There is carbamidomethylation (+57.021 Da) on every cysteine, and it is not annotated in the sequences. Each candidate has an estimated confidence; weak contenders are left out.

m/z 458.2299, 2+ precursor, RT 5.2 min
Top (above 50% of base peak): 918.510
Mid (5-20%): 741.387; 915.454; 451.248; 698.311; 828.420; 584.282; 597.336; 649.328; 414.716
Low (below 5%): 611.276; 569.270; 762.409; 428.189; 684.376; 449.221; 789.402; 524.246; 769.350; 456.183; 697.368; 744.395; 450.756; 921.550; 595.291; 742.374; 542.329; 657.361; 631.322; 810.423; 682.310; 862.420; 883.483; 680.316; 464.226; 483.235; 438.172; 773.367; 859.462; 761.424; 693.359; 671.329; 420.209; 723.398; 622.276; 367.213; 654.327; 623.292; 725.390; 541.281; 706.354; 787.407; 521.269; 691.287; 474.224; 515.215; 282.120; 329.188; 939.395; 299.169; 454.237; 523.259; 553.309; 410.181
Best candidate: SSGSHLEAK
Match confidence: 99%
Runners-up: none
Modifications: none
Chemical formula: C37H62N12O15
Theoretical neutral mass: 914.4458 Da
Bonds covered: 8 of 8
From protein: Voltage-gated monoatomic cation channel TMEM109 (Tmem109, Q3UBX0)
Species: Mus musculus
Order not shown by the fragments: none
What each peak is: 741.387 is y7; 915.454 is prec; 698.311 is b7; 828.420 is y8; 597.336 is y5; 414.716 is y8++; 569.270 is b6; 428.189 is a5; 684.376 is y6; 449.221 is prec-H2O++; 769.350 is b8; 456.183 is b5; 810.423 is y8-H2O; 438.172 is b5-H2O; 282.120 is int GSH; 329.188 is y3-H2O; 299.169 is y5++

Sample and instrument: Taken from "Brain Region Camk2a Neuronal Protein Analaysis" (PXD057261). The material is from Mus musculus. Sample conditions: extract: BONCAT-labelled protein enrichment (DBCO beads). Digested with trypsin. For these measurements the instrument was timsTOF Pro.